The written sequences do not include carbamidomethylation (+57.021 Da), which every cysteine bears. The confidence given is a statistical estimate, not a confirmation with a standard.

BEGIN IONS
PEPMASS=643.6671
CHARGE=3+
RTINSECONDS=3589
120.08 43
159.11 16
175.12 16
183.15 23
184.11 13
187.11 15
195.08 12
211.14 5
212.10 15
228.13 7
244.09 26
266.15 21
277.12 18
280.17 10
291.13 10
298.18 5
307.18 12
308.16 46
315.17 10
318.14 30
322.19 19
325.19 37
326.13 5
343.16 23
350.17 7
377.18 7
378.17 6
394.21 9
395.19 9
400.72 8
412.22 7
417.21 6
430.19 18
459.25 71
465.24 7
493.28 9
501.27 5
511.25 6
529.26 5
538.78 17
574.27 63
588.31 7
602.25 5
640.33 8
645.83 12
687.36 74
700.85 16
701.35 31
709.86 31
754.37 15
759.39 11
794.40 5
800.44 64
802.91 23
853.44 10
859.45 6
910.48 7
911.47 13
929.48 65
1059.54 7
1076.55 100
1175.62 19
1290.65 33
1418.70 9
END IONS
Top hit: unassigned
Precursor neutral mass: 1927.979 Da

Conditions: Taxon: Prevotella intermedia ATCC 25611 = DSM 20706. Proteolysis was carried out with trypsin. Measurements were performed with Orbitrap Fusion Lumos as the instrument.